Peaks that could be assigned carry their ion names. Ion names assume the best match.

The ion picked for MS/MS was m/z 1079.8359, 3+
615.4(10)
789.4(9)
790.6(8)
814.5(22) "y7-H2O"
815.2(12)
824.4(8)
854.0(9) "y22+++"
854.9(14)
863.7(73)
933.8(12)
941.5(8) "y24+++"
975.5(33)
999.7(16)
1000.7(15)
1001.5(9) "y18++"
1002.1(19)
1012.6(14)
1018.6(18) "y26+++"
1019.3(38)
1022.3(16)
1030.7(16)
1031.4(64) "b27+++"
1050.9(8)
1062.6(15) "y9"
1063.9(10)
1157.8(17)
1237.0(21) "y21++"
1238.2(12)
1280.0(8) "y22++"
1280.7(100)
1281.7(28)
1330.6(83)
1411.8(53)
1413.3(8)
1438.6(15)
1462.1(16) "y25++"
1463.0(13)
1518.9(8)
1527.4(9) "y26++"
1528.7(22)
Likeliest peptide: AIMTYVSC(+57.02)FYH(+57.02)AFAGAEQAETAANRIC(+57.02)K - 15% or AIMTYVSC(+57.02)FYHAFAGAE(+57.02)QAETAANRIC(+57.02)K - 15% or something else - 70%
These differ only in where the modification sits.
Neutral mass: 3236.486 Da

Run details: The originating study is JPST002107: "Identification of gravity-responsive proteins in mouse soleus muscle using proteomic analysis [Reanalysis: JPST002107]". The sample derives from Mus musculus. Sample conditions: strain: C57BL/6J; material: soleus muscle; treatment: hindlimb unloading. The enzyme used for digestion was trypsin. Spectrometer: LTQ Orbitrap Elite. Fragments were measured at unit resolution, so match them within 0.5 m/z.